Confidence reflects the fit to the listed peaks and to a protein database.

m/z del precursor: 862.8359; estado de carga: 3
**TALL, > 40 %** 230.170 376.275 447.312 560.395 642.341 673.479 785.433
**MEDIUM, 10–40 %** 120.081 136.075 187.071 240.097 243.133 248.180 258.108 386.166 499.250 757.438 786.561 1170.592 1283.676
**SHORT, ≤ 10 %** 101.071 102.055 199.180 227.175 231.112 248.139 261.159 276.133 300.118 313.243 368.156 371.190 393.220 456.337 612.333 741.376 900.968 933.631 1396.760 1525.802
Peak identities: 101.071 Q immonium; 102.055 E immonium; 120.081 F immonium; 187.071 int GE; 199.180 int LL-CO; 227.175 int LL; 230.170 intact tag; 240.097 int EQ-H2O; 243.133 int LE; 248.139 int QF-CO; 258.108 int EQ; 261.159 int FI; 276.133 int QF; 300.118 b3; 371.190 int LEQ; 376.275 y1; 386.166 int PSSN; 393.220 b5++; 447.312 y2; 499.250 int PSSNL; 560.395 y3; 612.333 int PSSNLL; 642.341 b10++; 673.479 y4; 757.438 a5; 785.433 b5; 786.561 y5; 900.968 b14++; 933.631 y6; 1170.592 b9; 1283.676 b10; 1396.760 b11; 1525.802 b12
Rank 1: [+42.0106]-AGEQK[+229.1629]PSSNLLEQFILLAK[+229.1629] [0.99]
PTMs: acetylation on the N-terminus, a TMT 6/10/11-plex tag on K5 and a TMT 6/10/11-plex tag on K19 | Formula: C112[13C]8H198N26[15N]2O34 | Theoretical neutral mass: 2585.4834 Da | Neutral mass: 2585.486 Da | Residues whose order the peaks leave open: A1-E3, Q4-K5, P6-N9

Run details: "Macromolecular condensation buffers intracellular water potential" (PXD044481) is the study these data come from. Organism: Mus musculus. Experimental condition: material: primary lung fibroblasts; tmt channels: control, hypoosmotic, hyperosmotic, low temperature, high temperature (duplicates) mixed in one run. The digesting enzyme was trypsin. Instrument: Q Exactive, HCD.